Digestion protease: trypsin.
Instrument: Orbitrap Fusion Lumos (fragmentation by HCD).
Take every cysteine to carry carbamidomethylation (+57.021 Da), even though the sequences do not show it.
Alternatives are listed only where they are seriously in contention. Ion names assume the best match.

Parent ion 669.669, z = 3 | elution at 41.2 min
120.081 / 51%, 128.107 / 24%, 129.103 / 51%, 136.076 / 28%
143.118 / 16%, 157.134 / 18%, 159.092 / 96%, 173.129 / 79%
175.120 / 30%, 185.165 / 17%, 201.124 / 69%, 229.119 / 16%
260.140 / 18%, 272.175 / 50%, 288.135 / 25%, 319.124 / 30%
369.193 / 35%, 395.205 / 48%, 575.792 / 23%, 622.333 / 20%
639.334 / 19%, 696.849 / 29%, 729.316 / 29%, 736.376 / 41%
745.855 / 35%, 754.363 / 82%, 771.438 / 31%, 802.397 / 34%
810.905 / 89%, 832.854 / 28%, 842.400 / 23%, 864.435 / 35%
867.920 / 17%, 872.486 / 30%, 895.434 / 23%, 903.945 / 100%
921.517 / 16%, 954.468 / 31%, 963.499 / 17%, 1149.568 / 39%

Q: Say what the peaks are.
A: y1 (175.120) | y3 (395.205) | y5 (622.333) | y6 (736.376) | y7 (864.435) | y8 (963.499) | y10 (1149.568) | y11^2 (639.334) | y12^2 (696.849) | y13^2 (754.363) | y14^2 (810.905) | y15^2 (903.945) | y16^2 (954.468) | b2 (201.124) | y13-NH3^2 (745.855) | y14-NH3^2 (802.397) | y15-NH3^2 (895.434) | b3-H2O (369.193) | a2 (173.129) | int. ID (229.119) | int. TW-CO (260.140) | int. TW (288.135) | Imm-Y (136.076) | Imm-W (159.092)

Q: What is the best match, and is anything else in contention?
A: VTWIDDKGEVQNNIGYR
Certainty: 0.99
Also possible: none

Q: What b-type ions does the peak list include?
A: b2.

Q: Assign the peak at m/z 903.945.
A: The peak at m/z 903.945 is y15^2: the last 15 residues (WIDDKGEVQNNIGYR), charge 2+.

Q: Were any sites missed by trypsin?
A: Count: 1. Location: after K7.

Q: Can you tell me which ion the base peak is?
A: That peak, m/z 903.945, is y15^2: the last 15 residues (WIDDKGEVQNNIGYR), charge 2+.